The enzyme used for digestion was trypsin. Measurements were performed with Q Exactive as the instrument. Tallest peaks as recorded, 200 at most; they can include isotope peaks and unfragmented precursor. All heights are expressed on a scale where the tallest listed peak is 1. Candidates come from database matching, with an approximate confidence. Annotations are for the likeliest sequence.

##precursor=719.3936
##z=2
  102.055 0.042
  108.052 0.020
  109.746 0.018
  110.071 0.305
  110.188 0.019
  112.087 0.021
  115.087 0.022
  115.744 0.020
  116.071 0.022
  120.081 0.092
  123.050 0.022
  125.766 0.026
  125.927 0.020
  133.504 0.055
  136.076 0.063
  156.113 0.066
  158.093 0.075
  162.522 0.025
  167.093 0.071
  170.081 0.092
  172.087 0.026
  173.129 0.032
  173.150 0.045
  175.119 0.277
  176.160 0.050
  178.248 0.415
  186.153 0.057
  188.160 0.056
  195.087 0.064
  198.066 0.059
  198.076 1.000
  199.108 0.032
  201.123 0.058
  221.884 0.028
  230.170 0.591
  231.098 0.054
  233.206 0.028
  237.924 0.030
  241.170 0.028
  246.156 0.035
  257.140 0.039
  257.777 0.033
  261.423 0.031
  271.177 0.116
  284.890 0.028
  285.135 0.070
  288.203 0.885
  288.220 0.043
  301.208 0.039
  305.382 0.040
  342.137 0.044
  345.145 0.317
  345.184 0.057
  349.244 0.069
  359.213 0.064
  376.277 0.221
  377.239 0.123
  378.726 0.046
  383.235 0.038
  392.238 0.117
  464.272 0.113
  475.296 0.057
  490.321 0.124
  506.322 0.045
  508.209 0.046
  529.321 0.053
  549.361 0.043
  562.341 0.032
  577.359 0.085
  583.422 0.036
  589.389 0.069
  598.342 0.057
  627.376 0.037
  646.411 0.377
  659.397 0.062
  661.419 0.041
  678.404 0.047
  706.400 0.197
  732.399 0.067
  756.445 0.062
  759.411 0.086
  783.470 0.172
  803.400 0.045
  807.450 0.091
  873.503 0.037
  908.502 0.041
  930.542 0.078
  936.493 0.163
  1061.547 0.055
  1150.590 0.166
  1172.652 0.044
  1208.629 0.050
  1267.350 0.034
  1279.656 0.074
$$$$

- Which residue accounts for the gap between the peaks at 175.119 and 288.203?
  It works out to 113.084, which fits leucine or isoleucine (L/I) (residue mass 113.084).

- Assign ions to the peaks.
  y1 (175.119), y2 (288.203), y6 (732.399), y9 (1061.547), b1 (377.239), b2 (464.272), b3 (577.359), b4 (706.400), b5 (807.450), b6 (936.493), b8 (1150.590), y1-NH3 (158.093), y2-NH3 (271.177), a1 (349.244), a3 (549.361), a4 (678.404), a6 (908.502), imm(E) (102.055), imm(R-NH3) (112.087), imm(F) (120.081), cleaved tag (230.170)

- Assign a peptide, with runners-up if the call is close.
  [+229.1629]-FSLETEVDLR (confidence 0.99)

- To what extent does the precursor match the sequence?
  Calc. m/z 719.3930, error +0.9 ppm.

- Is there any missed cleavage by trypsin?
  No site was missed.

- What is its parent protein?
  Plasminogen activator inhibitor 1 (SERPINE1, P05121), residues 301 to 310.